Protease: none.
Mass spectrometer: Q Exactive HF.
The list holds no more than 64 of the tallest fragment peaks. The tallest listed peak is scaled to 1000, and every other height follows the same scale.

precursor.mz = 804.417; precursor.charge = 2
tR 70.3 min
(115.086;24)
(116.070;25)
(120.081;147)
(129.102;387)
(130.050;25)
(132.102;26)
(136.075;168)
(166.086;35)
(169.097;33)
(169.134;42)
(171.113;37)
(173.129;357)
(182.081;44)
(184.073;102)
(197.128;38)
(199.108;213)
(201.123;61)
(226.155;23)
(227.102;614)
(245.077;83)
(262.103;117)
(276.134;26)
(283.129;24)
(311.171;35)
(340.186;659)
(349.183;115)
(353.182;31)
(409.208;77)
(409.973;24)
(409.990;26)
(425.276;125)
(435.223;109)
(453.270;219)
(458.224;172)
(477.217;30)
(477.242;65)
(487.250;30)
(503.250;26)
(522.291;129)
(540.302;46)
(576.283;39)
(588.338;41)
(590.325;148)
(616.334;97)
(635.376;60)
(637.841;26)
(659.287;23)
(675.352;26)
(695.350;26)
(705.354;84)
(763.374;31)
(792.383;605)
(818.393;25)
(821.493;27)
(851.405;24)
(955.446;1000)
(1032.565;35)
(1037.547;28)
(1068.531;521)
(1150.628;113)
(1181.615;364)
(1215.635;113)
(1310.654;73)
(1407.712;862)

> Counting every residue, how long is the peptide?
Residue count: 14.

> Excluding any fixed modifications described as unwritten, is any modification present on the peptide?
None.

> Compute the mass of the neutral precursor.
M = (m/z − 1.00728) × 2 = 1606.819 Da.

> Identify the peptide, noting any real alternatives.
SIPELLYSDLQRSS
Est. probability: 99%
Runners-up: none

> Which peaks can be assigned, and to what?
ion	m/z
immonium Y	136.08
a2	173.13
internal PE-CO	199.11
b2	201.12
internal PE	227.10
internal IPE	340.19
y3	349.18
b4-H2O	409.21
internal IPEL	453.27
y4	477.24
b5-H2O	522.29
b5	540.30
y5	590.33
internal PELLY	616.33
b6-H2O	635.38
y12-H2O++	695.35
y6	705.35
y7	792.38
y8	955.45
y9	1068.53
y10	1181.62
y11	1310.65
y12	1407.71

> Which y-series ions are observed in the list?
y3, y4, y5, y6, y7, y8, y9, y10, y11 and y12.

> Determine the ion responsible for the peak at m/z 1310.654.
That peak, m/z 1310.654, is y11: the last 11 residues (ELLYSDLQRSS), charge 1+.